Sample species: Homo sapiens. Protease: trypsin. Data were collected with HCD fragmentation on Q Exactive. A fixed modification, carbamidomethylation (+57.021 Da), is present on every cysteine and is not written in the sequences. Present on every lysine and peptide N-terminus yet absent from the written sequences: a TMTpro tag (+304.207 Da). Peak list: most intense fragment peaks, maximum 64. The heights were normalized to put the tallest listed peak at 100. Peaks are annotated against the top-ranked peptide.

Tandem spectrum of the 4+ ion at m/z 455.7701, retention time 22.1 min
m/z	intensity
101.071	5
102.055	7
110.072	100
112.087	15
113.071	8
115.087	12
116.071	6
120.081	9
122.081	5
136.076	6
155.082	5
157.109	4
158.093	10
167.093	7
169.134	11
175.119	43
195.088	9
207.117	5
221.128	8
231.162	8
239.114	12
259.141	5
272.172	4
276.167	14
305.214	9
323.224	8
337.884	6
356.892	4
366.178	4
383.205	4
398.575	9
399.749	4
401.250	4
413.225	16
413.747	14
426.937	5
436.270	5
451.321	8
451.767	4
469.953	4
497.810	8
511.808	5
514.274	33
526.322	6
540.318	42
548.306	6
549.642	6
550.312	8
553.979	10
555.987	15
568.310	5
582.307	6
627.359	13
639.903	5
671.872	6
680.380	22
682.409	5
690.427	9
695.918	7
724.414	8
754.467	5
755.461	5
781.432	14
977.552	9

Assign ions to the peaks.
175.12 → y(1)
276.17 → y(2)
413.23 → y(3)
207.12 → y(3)^2
514.27 → y(4)
627.36 → y(5)
724.41 → y(6)
781.43 → y(7)
977.55 → y(9)
680.38 → y(12)^2
231.16 → b(1)^2
398.58 → b(8)^3
436.27 → b(9)^3
469.95 → b(10)^3
157.11 → y(1)-H2O
158.09 → y(1)-NH3
259.14 → y(2)-NH3
671.87 → y(12)-NH3^2
413.75 → b(4)-NH3^2
511.81 → b(6)-NH3^2
540.32 → b(7)-NH3^2
695.92 → b(10)-NH3^2
155.08 → int GP
239.11 → int TH
383.21 → int PER
102.06 → E immonium
110.07 → H immonium
112.09 → R-NH3 immonium
305.21 → whole tag

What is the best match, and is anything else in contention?
1. RPERPVGPLTHTR	near certain

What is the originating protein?
SH3 domain-containing kinase-binding protein 1 (SH3KBP1, Q96B97), residues 421 to 433.

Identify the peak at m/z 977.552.
The annotation at m/z 977.552 is y(9), which stands for the last 9 residues (PVGPLTHTR), charge 1+.